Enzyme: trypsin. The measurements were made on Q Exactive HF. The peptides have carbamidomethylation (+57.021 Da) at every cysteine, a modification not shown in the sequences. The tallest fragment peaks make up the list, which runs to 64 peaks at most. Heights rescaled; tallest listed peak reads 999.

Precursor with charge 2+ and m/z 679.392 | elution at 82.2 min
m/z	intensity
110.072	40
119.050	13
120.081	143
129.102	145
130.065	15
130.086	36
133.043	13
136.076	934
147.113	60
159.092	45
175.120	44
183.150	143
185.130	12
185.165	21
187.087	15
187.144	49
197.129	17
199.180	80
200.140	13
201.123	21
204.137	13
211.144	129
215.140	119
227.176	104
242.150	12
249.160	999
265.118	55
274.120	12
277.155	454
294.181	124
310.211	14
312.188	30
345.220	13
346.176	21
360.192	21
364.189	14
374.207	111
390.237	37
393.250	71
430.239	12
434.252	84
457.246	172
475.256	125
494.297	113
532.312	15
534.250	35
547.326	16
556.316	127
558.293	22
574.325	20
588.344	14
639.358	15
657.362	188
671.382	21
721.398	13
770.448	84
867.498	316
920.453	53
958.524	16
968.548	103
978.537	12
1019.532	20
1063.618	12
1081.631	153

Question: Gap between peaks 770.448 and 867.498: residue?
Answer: That is a gap of 97.050, so it matches proline (P) (residue mass 97.053).

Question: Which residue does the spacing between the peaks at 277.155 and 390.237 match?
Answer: The two peaks differ by 113.082; this matches leucine or isoleucine (L/I), residue mass 113.084.

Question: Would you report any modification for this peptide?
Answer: The answer is no.

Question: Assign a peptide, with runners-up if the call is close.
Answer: YILTPIYTVFK
Estimated probability: 99%

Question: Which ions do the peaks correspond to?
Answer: a2 at 249.160 | immonium Y at 136.076 | b2 at 277.155 | y7 at 867.498 | y5 at 657.362 | y9 at 1081.631 | y1-H2O at 129.102 | internal PI-CO at 183.150 | immonium F at 120.081 | internal PI at 211.144 | internal TPIY at 475.256 | y2 at 294.181 | internal LT at 215.140 | y4 at 494.297 | internal PIY at 374.207 | internal IL at 227.176 | y8 at 968.548 | y7++ at 434.252 | y6 at 770.448 | internal IL-CO at 199.180 | y3 at 393.250 | y1 at 147.113 | internal YT at 265.118 | internal LT-CO at 187.144 | b3 at 390.237 | y1-NH3 at 130.086 | internal YTV-H2O at 346.176 | internal TV at 201.123 | internal PIYTV at 574.325 | internal LT-H2O at 197.129 | y9-H2O++ at 532.312 | internal YTV at 364.189 | b5 at 588.344 | y9-H2O at 1063.618

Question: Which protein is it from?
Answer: Tr-type G domain-containing protein (DPMN_107685, A0A9D4K7C8), residues 281 to 291.

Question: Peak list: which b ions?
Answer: b2, b3 and b5.

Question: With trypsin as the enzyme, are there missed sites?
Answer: Missed sites: 0.